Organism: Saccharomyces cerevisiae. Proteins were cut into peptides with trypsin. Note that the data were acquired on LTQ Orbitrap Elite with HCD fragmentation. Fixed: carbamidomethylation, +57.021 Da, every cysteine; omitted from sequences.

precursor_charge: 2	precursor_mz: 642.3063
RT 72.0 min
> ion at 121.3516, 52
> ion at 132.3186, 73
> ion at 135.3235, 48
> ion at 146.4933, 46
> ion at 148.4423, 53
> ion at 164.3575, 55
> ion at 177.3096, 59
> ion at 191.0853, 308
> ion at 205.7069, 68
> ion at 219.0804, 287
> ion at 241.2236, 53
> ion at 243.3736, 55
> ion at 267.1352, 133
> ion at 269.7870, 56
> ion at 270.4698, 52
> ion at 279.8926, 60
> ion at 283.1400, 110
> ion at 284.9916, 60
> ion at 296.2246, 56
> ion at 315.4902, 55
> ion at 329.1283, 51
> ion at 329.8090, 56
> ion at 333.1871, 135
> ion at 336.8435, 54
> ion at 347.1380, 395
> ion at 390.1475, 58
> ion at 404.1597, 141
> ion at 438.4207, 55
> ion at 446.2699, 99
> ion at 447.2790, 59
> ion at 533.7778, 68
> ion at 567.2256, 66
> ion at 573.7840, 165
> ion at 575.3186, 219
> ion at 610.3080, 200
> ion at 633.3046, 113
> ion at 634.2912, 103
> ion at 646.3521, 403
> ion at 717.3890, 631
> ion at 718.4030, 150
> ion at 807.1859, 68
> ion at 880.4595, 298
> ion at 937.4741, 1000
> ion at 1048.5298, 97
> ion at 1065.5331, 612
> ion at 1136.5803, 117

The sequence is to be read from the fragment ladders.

In neutral form, the 2+ precursor at m/z 642.3063 has a mass of 1282.598 Da.

Here is the y series, read from the C-terminus and starting from water plus a proton (19.018):
y(n) 333.1871: +314.1693 = possibly K + W (order not shown)
y(n) 446.2699: +113.0828 = L/I
y(n) 575.3186: +129.0487 = E
y(n) 646.3521: +71.0335 = A
y(n) 717.3890: +71.0369 = A
y(n) 880.4595: +163.0705 = Y
y(n) 937.4741: +57.0146 = G
y(n) 1065.5331: +128.0590 = Q
y(n) 1136.5803: +71.0472 = A
MH+ minus the last y ion: 147.03 = M(+15.99)

Beginning at a proton (1.007), read the b ions from the N-terminus:
b2 219.0804: +218.0731 = possibly A + M(+15.99), or M + S (order not shown)
b3 347.1380: +128.0576 = Q
b4 404.1597: +57.0217 = G
b5 567.2256: +163.0659 = Y

Result: M(+15.99)AQGYAAEL[314.1693 Da], incomplete where a mass is shown. Mass does not tell L from I, so L stands for either.

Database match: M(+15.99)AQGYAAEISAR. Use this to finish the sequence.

314.1693 = SAR (calculated 314.170)
Whole peptide: calculated 1282.598 Da, measured 1282.598.

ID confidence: 99%
Identified fragments: 191.0853 is a2; 219.0804 is b2; 283.1400 is b3-CH4SO; 329.1283 is b3-H2O; 333.1871 is y3; 347.1380 is b3; 404.1597 is b4; 446.2699 is y4; 567.2256 is b5; 575.3186 is y5; 610.3080 is parent-CH4SO++; 633.3046 is parent-H2O++; 646.3521 is y6; 717.3890 is y7; 880.4595 is y8; 937.4741 is y9; 1065.5331 is y10; 1136.5803 is y11